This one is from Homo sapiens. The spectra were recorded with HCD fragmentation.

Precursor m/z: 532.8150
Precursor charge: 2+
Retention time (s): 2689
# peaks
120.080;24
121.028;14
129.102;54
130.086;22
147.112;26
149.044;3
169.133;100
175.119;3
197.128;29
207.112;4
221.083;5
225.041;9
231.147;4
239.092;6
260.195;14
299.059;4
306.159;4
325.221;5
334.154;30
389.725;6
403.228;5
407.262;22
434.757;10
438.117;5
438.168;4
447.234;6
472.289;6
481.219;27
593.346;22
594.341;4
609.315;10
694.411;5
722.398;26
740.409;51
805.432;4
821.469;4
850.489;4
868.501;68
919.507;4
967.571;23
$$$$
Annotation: y1 = 147.112; y2 = 260.195; y3 = 407.262; y4 = 593.346; y5 = 740.409; y6 = 868.501; y6^2+ = 434.757; y7 = 967.571; b2 = 197.128; b3 = 325.221; b4 = 472.289; b6 = 805.432; y1-H2O = 129.102; y1-NH3 = 130.086; a2 = 169.133; int(FW-CO) = 306.159; int(FW) = 334.154; int(WFL) = 447.234; int(FWF) = 481.219; int(KFWF) = 609.315; Imm-F = 120.080
First choice: PVKFWFLK (99%)
PTMs: none
Formula: C57H81N11O9
Theoretical neutral mass: 1063.6219 Da
Precursor error: -6.0 ppm
Explained intensity: 83%
Cleavages seen: 7 of 7
Protein: UDP-glucose:glycoprotein glucosyltransferase 1 (UGGT1, Q9NYU2)
Protein positions: 1285-1292
Protein's organism: Homo sapiens